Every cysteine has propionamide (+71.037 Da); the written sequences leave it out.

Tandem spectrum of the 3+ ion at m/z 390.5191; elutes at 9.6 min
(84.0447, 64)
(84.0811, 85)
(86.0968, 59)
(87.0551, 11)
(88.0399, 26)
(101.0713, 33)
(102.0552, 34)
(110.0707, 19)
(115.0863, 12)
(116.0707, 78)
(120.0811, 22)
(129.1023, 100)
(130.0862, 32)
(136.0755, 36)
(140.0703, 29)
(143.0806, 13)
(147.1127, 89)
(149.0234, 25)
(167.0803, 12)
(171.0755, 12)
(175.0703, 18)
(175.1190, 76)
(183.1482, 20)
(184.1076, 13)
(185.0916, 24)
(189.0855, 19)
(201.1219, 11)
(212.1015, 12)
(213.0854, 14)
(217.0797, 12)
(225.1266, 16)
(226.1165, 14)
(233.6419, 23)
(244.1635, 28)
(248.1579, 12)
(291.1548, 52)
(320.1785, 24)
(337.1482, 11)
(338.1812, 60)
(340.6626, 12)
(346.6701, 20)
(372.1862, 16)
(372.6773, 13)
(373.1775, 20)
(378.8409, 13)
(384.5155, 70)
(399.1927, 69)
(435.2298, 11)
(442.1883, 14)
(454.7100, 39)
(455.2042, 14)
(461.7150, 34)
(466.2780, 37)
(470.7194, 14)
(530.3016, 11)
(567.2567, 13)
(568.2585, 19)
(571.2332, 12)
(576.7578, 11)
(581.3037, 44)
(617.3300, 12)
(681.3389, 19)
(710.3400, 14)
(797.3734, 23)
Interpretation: QTE(+14.02)SEDKYR
Reliability: 90%
Mods: methylation on E3
Elemental formula: C48H76N14O20
Cleavages seen: 7 of 8
Observed mass: 1168.535 Da
Interpreted peaks: 84.0811 K-NH3 immonium, 175.1190 y1+, 384.5155 prec-H2O+++, 399.1927 y6++, 84.0447 E-H2O immonium, 338.1812 y2+, 291.1548 y4++, 581.3037 y4+, 466.2780 y3+, 136.0755 Y immonium, 461.7150 y7-H2O++, 102.0552 E immonium, 101.0713 a1+, 88.0399 D immonium, 233.6419 y3++, 797.3734 y6+, 346.6701 y5-H2O++, 225.1266 y3-NH3++, 710.3400 y5+, 213.0854 b2-NH3+, 470.7194 y7++, 442.1883 b4-H2O+, 571.2332 b5-H2O+, 212.1015 b2-H2O+

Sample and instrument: Sample source (organism): Bos taurus. Sample conditions: strain: German Holstein; material: kidney cortex and medulla; medium: total mixed ration, 15% crude protein. Enzyme used for proteolysis: trypsin. MS instrument: Q Exactive HF.